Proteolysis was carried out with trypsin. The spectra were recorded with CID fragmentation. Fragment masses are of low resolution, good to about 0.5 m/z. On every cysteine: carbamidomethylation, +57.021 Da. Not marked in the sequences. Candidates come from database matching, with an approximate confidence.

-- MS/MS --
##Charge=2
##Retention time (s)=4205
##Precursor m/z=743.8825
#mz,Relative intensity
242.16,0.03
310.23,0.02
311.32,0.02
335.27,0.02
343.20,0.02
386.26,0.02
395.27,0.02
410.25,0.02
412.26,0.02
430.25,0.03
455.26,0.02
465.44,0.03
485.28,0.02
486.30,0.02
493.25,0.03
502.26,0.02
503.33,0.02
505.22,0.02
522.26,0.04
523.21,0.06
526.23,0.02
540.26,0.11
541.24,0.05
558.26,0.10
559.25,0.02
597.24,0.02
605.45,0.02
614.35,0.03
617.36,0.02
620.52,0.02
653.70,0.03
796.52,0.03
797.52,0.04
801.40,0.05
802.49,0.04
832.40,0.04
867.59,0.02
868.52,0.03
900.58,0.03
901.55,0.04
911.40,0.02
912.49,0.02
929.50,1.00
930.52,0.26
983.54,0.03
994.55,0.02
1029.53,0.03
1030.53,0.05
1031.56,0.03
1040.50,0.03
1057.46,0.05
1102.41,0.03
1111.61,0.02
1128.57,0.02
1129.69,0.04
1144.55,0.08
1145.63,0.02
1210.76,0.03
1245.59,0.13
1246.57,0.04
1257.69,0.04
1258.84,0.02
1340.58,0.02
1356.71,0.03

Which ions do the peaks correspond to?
{"y4": 493.25, "y7 +PLE": 832.40, "y8 +P": 929.50, "y9 +Q": 1057.46, "y10 +S": 1144.55, "y11 +T": 1245.59, "b2 +LQ": 242.16, "b3 +T": 343.20, "b4 +S": 430.25, "b5 +Q": 558.26, "b9": 994.55, "b12 +NTM": 1340.58, "y8-H2O": 911.40, "y9-NH3": 1040.50, "y12-NH3": 1356.71, "b4-H2O": 412.26, "b5-H2O": 540.26, "b5 13C": 559.25, "y8 13C": 930.52, "y10 13C": 1145.63, "y11 13C": 1246.57}

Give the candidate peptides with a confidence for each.
1. LQTSQPPLENTMK (99%)

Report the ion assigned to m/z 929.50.
What appears at m/z 929.50 is y8, namely the last 8 residues (PPLENTMK), charge 1+.